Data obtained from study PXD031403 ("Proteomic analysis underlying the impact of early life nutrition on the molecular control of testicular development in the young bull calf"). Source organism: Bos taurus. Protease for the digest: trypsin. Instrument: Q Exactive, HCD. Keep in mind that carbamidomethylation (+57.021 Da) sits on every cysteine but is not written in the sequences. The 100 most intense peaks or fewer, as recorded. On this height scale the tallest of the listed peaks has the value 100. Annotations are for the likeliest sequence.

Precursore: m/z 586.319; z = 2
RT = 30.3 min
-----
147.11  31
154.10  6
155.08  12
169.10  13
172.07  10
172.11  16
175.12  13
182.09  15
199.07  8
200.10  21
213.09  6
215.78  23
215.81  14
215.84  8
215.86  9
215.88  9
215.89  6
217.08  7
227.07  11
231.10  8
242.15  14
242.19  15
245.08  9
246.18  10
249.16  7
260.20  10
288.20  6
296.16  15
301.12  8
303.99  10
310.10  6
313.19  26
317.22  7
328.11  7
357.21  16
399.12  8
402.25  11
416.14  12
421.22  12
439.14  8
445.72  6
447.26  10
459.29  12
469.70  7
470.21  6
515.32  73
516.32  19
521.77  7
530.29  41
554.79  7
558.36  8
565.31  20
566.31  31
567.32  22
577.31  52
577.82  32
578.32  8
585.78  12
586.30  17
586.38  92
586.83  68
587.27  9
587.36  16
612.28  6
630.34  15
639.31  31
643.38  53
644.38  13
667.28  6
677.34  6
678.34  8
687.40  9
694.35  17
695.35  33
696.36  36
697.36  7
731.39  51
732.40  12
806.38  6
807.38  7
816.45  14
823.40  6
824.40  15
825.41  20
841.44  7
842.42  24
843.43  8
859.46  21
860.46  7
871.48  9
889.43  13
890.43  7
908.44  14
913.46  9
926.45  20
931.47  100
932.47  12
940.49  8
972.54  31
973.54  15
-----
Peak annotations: 147.11: y1; 246.18: y2; 317.22: y3; 515.32: y5; 630.34: y6; 731.39: y7; 859.46: y8; 972.54: y9; 200.10: b2; 313.19: b3; 841.44: y8-H2O; 842.42: y8-NH3; 421.22: y8-H2O++; 182.09: b2-H2O; 296.16: b3-NH3; 639.31: b6-H2O; 908.44: b9-H2O; 172.11: a2; 577.31: prec-H2O++; 516.32: y5 13C; 577.82: prec-H2O++ 13C; 578.32: prec-H2O++ 13C2; 732.40: y7 13C; 843.43: y8-NH3 13C; 860.46: y8 13C
Peptide call: QALQTDPTAVK
Confidence: very strong
PTMs: none | Elemental formula: C50H86N14O18 | Neutral mass: 1170.623 Da
Further peaks fit a co-eluting peptide: EDTEEYNLR, charge 2, m/z 584.76; its peaks: 175.12: y1; 245.08: b2; 288.20: y2; 402.25: y3; 565.31: y4; 694.35: y5; 823.40: y6